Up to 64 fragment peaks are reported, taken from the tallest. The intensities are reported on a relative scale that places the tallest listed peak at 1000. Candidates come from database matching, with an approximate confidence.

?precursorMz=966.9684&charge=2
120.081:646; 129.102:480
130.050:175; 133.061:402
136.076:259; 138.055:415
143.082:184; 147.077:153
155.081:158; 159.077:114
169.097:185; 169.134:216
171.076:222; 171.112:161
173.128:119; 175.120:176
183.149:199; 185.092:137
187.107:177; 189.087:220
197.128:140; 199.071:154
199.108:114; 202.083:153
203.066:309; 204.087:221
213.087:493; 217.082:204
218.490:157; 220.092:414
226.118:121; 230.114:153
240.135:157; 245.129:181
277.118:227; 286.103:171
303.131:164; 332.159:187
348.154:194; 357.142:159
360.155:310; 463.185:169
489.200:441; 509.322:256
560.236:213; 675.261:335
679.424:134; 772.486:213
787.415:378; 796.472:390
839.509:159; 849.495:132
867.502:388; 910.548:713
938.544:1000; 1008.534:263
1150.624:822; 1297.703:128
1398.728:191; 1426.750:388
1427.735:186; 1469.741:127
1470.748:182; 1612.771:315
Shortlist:
1. AAPLRLGSTAPDFEADTSN (0.99)
Elemental formula: C82H129N23O31
Error: -0.1 ppm
Explained intensity: 51%
Bonds covered: 12 of 18
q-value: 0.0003
Termini: one end was not made by the enzyme
Order not shown by the fragments: L4-R5, L6-G7, S8-T9, P11-D12, A15-D16
Fragment matches: F immonium = 120.081, y1+ = 133.061, b2+ = 143.082, y2-H2O+ = 202.083, y2-NH3+ = 203.066, y2+ = 220.092, b3+ = 240.135, y3-H2O+ = 303.131, internal FEA = 348.154, internal PDF = 360.155, internal DFEA = 463.185, y5-H2O+ = 489.200, b5+ = 509.322, internal PDFEA = 560.236, internal PDFEAD = 675.261, b7+ = 679.424, a9+ = 839.509, b9-H2O+ = 849.495, b9+ = 867.502, a10+ = 910.548, b10+ = 938.544, b12+ = 1150.624, b13+ = 1297.703, b14+ = 1426.750, b16+ = 1612.771

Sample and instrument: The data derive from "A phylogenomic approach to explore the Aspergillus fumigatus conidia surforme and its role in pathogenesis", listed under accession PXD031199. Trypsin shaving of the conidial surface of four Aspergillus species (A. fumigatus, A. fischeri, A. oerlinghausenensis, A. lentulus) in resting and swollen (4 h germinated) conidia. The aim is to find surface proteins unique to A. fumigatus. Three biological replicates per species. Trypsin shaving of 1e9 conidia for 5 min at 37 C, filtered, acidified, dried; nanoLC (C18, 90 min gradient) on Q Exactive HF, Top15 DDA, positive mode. The sample: material: conidial surface peptides (trypsin shaving); medium: potato dextrose agar. Digested with trypsin. Instrument = Q Exactive HF.